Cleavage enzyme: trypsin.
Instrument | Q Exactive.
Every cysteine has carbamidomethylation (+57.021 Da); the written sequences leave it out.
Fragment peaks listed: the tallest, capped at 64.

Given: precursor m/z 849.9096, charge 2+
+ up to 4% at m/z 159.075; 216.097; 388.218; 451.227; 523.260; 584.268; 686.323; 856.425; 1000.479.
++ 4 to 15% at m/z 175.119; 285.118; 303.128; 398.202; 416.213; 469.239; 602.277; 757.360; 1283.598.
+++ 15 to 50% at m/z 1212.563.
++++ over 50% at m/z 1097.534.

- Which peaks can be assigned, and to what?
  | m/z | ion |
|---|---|
| 175.119 | y1 |
| 523.260 | y4 |
| 686.323 | y5 |
| 757.360 | y6 |
| 856.425 | y7 |
| 1000.479 | y9 |
| 1097.534 | y10 |
| 1212.563 | y11 |
| 1283.598 | y12 |
| 159.075 | b2 |
| 216.097 | b3 |
| 303.128 | b4 |
| 416.213 | b5 |
| 602.277 | b7 |
| 285.118 | b4-H2O |
| 398.202 | b5-H2O |
| 469.239 | b6-H2O |
| 584.268 | b7-H2O |
| 388.218 | a5 |

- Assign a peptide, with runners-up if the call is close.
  {"TGGSLADPGSVAYNFSR": "high, 99%"}